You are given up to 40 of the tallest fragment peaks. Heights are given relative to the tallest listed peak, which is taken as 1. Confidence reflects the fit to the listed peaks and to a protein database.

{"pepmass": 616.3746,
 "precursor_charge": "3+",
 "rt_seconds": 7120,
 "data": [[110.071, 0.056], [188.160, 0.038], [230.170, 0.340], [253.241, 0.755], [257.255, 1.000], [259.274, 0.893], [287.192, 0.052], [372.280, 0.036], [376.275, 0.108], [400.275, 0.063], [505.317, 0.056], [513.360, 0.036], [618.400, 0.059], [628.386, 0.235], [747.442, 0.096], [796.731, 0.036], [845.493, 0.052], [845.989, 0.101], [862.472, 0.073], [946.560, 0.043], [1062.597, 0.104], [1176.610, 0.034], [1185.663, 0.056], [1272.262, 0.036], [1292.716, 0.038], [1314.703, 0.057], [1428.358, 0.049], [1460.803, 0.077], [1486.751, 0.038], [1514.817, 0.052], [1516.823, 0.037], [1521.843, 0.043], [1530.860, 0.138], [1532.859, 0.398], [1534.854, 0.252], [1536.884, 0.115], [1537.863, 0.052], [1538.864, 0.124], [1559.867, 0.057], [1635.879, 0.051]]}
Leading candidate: [+229.1629]-GLLDK[+229.1629]DELEK[+229.1629] (0.90)
Modifications: a TMT 6/10/11-plex tag on the N-terminus, a TMT 6/10/11-plex tag on K5 and a TMT 6/10/11-plex tag on K10
Molecular formula: C74[13C]12H146N15[15N]3O25
Precursor mass error: -0.0 ppm
Neutral mass: 1846.102 Da
Residues the ladder does not order: none
Interpreted peaks: 230.170 whole tag, 628.386 b4, 376.275 y1, 747.442 y4, 862.472 y5, 400.275 b2, 618.400 y3, 505.317 y2, 287.192 b1, 372.280 a2, 513.360 b3

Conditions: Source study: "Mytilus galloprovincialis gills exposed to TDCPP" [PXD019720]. The sample was prepared from Mytilus galloprovincialis. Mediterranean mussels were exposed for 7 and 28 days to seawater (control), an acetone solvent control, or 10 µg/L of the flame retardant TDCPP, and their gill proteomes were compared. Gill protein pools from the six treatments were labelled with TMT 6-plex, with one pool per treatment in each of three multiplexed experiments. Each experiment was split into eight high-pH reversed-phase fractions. Experimental condition: run type: fraction series; material: gills; mixed conditions: control, solvent control (acetone) and TDCPP 10 µg/L at 7 and 28 days; extract: high pH reversed-phase peptide fraction; fraction: fraction 4. Protease for the digest: trypsin. Recorded on LTQ Orbitrap Elite.